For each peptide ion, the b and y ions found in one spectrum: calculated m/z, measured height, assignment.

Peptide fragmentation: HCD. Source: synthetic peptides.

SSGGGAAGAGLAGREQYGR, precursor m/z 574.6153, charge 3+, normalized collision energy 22
175.071	27	b2+
175.119	1	y1+
232.093	2	b3+
289.114	5	b4+
346.136	2	b5+
417.173	6	b6+
433.217	2	y7++
468.736	1	y8++
488.210	5	b7+
525.278	2	y9++
545.231	1	b8+
553.789	11	y10++
589.307	6	y11++
616.269	2	b9+
617.818	50	y12++
653.337	53	y13++
688.855	15	y14++
717.366	22	y15++
745.877	27	y16++
774.387	100	y17++
817.903	5	y18++

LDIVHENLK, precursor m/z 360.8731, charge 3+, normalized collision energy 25
147.113	25	y1+
229.118	48	b2+
260.197	4	y2+
320.674	49	y5++
342.202	2	b3+
370.208	51	y6++
374.240	8	y3+
426.751	21	y7++
484.264	100	y8++
503.282	21	y4+
640.341	67	y5+
739.410	42	y6+
821.415	8	b7+

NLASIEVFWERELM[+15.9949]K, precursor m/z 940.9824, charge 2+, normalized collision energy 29
147.113	12	y1+
228.134	100	b2+
294.148	27	y2+
299.171	63	b3+
386.203	43	b4+
407.232	7	y3+
499.287	6	b5+
536.275	5	y4+
577.787	3	y8++
628.330	21	b6+
673.349	3	b11++
691.842	10	y10++
692.376	28	y5+
727.398	10	b7+
737.870	7	b12++
748.384	9	y11++
791.900	31	y12++
821.419	23	y6+
827.419	51	y13++
867.930	3	b14++
874.467	7	b8+
883.961	11	y14++
1007.498	47	y7+
1060.546	3	b9+
1154.566	82	y8+
1253.635	47	y9+
1345.690	6	b11+
1382.677	66	y10+
1474.733	12	b12+
1495.761	25	y11+
1582.793	41	y12+
1587.817	20	b13+
1653.830	25	y13+
1734.852	7	b14+

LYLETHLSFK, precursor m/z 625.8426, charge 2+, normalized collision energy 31
147.113	10	y1+
277.155	76	b2+
294.181	7	y2+
316.182	1	y5++
366.706	4	y6++
381.213	18	y3+
390.239	7	b3+
431.227	3	y7++
479.256	2	b8++
487.769	33	y8++
494.297	14	y4+
519.281	2	b4+
569.301	28	y9++
620.329	1	b5+
631.356	18	y5+
732.404	39	y6+
757.388	6	b6+
861.446	55	y7+
870.472	3	b7+
957.504	5	b8+
974.531	100	y8+
1104.572	1	b9+
1137.594	19	y9+

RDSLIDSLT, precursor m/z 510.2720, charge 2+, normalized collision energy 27
120.066	60	y1+
233.150	8	y2+
272.135	1	b2+
293.171	6	b5++
320.182	1	y3+
350.685	7	b6++
359.167	1	b3+
394.201	10	b7++
435.209	1	y4+
472.251	16	b4+
585.336	26	b5+
700.362	39	b6+
787.394	100	b7+
900.479	56	b8+

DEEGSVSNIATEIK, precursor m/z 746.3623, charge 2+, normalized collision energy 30
147.113	45	y1+
245.077	92	b2+
260.197	23	y2+
374.119	27	b3+
389.239	8	y3+
490.287	28	y4+
518.173	8	b5+
561.324	41	y5+
674.408	12	y6+
788.451	26	y7+
875.483	100	y8+
974.552	32	y9+
1061.584	17	y10+
1118.605	45	y11+
1247.648	19	y12+

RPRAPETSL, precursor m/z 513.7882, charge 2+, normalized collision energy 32
132.102	31	y1+
219.134	65	y2+
254.161	25	b2+
289.680	10	b5++
320.182	14	y3+
354.201	90	b6++
404.725	27	b7++
410.262	11	b3+
448.241	70	b8++
481.299	16	b4+
546.277	30	y5+
617.314	15	y6+
773.415	35	y7+
870.468	100	y8+